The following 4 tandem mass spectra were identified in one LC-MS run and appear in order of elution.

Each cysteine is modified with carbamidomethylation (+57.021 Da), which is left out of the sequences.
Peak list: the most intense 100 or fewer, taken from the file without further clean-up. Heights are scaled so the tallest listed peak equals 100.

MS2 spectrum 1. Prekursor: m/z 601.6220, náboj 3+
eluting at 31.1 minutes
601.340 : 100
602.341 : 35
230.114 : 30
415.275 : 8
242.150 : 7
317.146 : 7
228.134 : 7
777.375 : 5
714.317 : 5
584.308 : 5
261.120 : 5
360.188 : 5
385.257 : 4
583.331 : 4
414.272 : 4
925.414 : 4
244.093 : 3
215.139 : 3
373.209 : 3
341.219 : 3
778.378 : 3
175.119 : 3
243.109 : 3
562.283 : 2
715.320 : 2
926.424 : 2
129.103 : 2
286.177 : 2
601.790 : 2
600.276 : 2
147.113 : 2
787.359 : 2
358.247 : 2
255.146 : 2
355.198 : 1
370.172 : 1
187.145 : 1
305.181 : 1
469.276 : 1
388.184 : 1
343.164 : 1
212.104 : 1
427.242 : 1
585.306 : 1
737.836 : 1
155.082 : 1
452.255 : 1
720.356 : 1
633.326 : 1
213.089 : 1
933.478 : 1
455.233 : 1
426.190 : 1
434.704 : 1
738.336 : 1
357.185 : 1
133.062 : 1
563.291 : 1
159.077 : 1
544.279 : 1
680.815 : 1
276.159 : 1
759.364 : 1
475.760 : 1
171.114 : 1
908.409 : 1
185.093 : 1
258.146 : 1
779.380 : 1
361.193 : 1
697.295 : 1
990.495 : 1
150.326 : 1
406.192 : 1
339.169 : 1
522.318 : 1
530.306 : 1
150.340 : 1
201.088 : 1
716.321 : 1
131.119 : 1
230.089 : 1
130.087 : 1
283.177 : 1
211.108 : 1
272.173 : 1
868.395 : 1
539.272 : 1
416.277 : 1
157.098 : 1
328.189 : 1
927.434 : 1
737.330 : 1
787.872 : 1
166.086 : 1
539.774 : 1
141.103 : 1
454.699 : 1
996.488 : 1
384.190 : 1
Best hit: RAEQDNPGGVGSAGAETGK picked at isotope +2 (high, 99%)
Calculated mass: 1799.8398 Da
Explained peaks: 147.11 -> y1 +K | 305.18 -> y3 +TG | 562.28 -> y6 +GAE | 633.33 -> y7 +A | 720.36 -> y8 +S | 777.38 -> y9 +G | 933.48 -> y11 +GV | 990.50 -> y12 +G | 544.28 -> y13(2+) +P | 787.36 -> y17(2+) | 357.19 -> b3 +RAE | 714.32 -> b6 +QDN | 406.19 -> b7(2+) +P | 868.40 -> b8 +G | 434.70 -> b8(2+) | 925.41 -> b9 +G | 129.10 -> y1-H2O | 130.09 -> y1-NH3 | 759.36 -> y9-H2O | 697.30 -> b6-NH3 | 426.19 -> b8-NH3(2+) | 454.70 -> b9-NH3(2+) | 563.29 -> y6 13C | 715.32 -> b6 13C | 716.32 -> b6 13C2 | 778.38 -> y9 13C | 779.38 -> y9 13C2 | 926.42 -> b9 13C | 927.43 -> b9 13C2

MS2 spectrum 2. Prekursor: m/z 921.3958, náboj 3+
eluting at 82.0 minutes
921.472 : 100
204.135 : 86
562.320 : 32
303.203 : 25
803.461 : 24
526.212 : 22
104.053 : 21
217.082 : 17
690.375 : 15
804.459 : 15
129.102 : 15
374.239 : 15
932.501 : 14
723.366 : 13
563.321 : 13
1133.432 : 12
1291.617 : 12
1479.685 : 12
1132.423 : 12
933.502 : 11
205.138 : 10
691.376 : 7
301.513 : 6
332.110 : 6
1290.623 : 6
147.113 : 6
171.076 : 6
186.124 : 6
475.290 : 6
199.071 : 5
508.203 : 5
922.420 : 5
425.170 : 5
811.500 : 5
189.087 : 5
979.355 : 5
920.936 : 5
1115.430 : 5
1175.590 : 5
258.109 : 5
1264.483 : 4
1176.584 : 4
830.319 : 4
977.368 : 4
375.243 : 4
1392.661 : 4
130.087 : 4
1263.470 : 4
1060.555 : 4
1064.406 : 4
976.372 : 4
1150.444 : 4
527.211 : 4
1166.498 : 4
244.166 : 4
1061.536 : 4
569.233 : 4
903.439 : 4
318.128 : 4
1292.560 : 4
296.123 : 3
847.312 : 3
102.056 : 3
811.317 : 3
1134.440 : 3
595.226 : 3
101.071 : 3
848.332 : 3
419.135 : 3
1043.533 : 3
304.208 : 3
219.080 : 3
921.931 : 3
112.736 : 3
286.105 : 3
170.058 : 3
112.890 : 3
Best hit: EPSETSESESSMSTDDQELQSTAVGK picked at isotope +3 (fairly high, 95%)
Calculated mass: 2758.1611 Da
Explained peaks: 147.11 -> y1 +K | 204.14 -> y2 +G | 303.20 -> y3 +V | 374.24 -> y4 +A | 475.29 -> y5 +T | 562.32 -> y6 +S | 690.38 -> y7 +Q | 803.46 -> y8 +L | 932.50 -> y9 +E | 1060.56 -> y10 +Q | 1175.59 -> y11 +D | 1290.62 -> y12 +D | 976.37 -> b9 | 1150.44 -> b11 +SS | 129.10 -> y1-H2O | 130.09 -> y1-NH3 | 186.12 -> y2-H2O | 1043.53 -> y10-NH3 | 296.12 -> b3-H2O | 425.17 -> b4-H2O | 526.21 -> b5-H2O | 1132.42 -> b11-H2O | 1263.47 -> b12-H2O | 102.06 -> a1 | 171.08 -> TS-H2O internal | 189.09 -> TS internal | 199.07 -> SE-H2O internal | 217.08 -> SE internal | 219.08 -> SM internal | 258.11 -> QE internal | 318.13 -> SET internal | 332.11 -> TDD internal | 101.07 -> imm(Q) | 104.05 -> imm(M) | 205.14 -> y2 13C | 304.21 -> y3 13C | 375.24 -> y4 13C | 527.21 -> b5-H2O 13C | 563.32 -> y6 13C | 691.38 -> y7 13C | 804.46 -> y8 13C | 933.50 -> y9 13C | 977.37 -> b9 13C | 1133.43 -> b11-H2O 13C | 1134.44 -> b11-H2O 13C2 | 1176.58 -> y11 13C | 1264.48 -> b12-H2O 13C | 1291.62 -> y12 13C

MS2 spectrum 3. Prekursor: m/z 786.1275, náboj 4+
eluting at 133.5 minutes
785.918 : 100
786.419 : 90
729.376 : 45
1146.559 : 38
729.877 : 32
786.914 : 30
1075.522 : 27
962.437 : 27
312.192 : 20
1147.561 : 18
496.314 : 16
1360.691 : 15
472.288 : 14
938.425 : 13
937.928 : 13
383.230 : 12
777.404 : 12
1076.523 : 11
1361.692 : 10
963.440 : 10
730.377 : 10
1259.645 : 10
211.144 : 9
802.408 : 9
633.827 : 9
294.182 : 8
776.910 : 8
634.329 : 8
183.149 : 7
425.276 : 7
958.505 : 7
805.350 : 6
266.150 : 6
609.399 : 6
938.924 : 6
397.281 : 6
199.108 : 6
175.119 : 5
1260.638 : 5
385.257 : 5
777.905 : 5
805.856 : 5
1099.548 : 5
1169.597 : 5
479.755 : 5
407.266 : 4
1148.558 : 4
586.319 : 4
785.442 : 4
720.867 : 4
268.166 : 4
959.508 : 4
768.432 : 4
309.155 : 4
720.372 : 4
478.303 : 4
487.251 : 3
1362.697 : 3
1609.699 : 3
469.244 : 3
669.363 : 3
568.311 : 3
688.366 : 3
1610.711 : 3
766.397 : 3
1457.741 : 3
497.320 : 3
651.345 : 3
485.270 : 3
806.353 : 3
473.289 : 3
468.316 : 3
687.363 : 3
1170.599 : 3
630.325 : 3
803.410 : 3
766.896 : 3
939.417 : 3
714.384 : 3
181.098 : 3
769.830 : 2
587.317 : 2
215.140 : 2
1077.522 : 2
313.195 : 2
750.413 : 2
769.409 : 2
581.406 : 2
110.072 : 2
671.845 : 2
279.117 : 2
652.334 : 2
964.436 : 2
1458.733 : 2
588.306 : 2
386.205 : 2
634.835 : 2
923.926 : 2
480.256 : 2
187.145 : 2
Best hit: KPSPPMQFEDDEHAPPAPPNPFSHLTEK picked at isotope +1 (fairly high, 90%)
Calculated mass: 3139.4709 Da
Explained peaks: 714.38 -> y6 | 958.51 -> y8 +PF | 479.76 -> y8(2+) | 1169.60 -> y10 +PN | 633.83 -> y11(2+) +P | 766.40 -> b7 | 769.83 -> b13(2+) | 1609.70 -> b14 +A | 805.35 -> b14(2+) | 937.93 -> b17(2+) +PPA | 110.07 -> imm(H) | 480.26 -> y8(2+) 13C | 634.33 -> y11(2+) 13C | 634.84 -> y11(2+) 13C2 | 805.86 -> b14(2+) 13C | 806.35 -> b14(2+) 13C2 | 938.43 -> b17(2+) 13C | 938.92 -> b17(2+) 13C2 | 959.51 -> y8 13C | 1170.60 -> y10 13C | 1610.71 -> b14 13C

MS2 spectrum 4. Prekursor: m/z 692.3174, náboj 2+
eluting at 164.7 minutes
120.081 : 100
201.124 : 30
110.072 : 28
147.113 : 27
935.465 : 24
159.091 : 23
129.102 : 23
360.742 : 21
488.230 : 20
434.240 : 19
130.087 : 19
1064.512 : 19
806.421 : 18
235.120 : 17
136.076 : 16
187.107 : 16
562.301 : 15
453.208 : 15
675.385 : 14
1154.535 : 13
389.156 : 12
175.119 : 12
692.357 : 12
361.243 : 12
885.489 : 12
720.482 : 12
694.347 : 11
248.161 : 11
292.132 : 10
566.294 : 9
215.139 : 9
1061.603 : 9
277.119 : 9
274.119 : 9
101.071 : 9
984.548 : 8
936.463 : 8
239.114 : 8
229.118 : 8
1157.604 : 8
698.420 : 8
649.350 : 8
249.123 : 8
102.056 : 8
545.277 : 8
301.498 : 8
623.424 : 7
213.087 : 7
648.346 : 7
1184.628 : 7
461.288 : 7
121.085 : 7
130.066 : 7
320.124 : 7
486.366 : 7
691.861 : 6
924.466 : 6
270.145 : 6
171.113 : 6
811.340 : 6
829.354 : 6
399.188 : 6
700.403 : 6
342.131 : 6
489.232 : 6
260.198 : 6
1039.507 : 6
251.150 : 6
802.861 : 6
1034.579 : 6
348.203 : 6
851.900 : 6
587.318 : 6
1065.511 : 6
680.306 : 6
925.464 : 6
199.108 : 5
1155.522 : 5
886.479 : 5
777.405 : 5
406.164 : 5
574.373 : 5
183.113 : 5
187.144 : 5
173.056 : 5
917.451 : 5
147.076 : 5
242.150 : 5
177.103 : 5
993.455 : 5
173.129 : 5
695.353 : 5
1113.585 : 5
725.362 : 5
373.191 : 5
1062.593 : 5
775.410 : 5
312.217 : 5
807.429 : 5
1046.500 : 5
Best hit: N(+0.98)GFEEMIQWTK (high, 98%)
Calculated mass: 1382.6177 Da
Explained peaks: 147.11 -> y1 +K | 248.16 -> y2 +T | 434.24 -> y3 +W | 562.30 -> y4 +Q | 675.39 -> y5 +I | 806.42 -> y6 +M | 935.47 -> y7 +E | 1064.51 -> y8 +E | 173.06 -> b2 +N(+0.98)G | 320.12 -> b3 +F | 129.10 -> y1-H2O | 130.09 -> y1-NH3 | 545.28 -> y4-NH3 | 917.45 -> y7-H2O | 1046.50 -> y8-H2O | 292.13 -> a3 | 373.19 -> MIQ internal | 406.16 -> FEE internal | 101.07 -> imm(Q) | 102.06 -> imm(E) | 120.08 -> imm(F) | 159.09 -> imm(W) | 121.09 -> imm(F) 13C | 807.43 -> y6 13C | 936.46 -> y7 13C | 1065.51 -> y8 13C

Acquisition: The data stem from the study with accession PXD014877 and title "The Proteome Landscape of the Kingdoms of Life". Experimental condition: organism: Gallus gallus; fraction: high-pH fraction 7. Cleavage enzyme: trypsin. MS instrument: Q Exactive | fragmentation: HCD.